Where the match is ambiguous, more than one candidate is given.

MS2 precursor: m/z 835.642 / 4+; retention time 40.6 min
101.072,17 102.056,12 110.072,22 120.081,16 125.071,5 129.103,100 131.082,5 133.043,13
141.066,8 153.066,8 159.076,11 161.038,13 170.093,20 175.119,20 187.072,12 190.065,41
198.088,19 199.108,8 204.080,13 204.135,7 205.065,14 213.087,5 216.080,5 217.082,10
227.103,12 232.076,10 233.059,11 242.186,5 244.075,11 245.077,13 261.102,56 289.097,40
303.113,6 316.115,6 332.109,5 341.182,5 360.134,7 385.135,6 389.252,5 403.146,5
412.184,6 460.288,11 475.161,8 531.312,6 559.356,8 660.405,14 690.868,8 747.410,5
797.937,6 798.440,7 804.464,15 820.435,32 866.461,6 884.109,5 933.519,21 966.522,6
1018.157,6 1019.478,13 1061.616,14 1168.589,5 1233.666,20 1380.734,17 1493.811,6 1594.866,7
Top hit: (+57.02)-C(+57.02)AADESAENC(+57.02)DKSLHTLFGDKLC(+57.02)TVATLR - 60%
Observed mass: 3338.539 Da
Fragment assignments: 175.119 is y1, 389.252 is y3, 460.288 is y4, 559.356 is y5, 660.405 is y6, 820.435 is y7, 933.519 is y8, 1061.616 is y9, 531.312 is y9²⁺, 1233.666 is y11, 1380.734 is y12, 690.868 is y12²⁺, 1493.811 is y13, 747.410 is y13²⁺, 1594.866 is y14, 797.937 is y14²⁺, 866.461 is y15²⁺, 966.522 is y17²⁺, 289.097 is b2, 360.134 is b3, 475.161 is b4, 190.065 is a1, 261.102 is a2, 131.082 is SA-CO internal, 141.066 is SA-H2O internal, 159.076 is SA internal, 187.072 is AD internal, 217.082 is ES internal, 242.186 is KL internal, 245.077 is DE internal, 316.115 is ADE internal, 332.109 is DES internal, 403.146 is ADES internal, 102.056 is imm E, 110.072 is imm H, 120.081 is imm F, 133.043 is imm C(cam), 798.440 is y14²⁺+i

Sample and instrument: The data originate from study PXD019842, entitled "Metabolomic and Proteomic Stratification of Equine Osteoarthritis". Taxon: Equus caballus. The sample: material: synovial fluid; extract: native (no depletion). Proteolysis was carried out with trypsin. Tandem mass spectra were obtained on Q Exactive.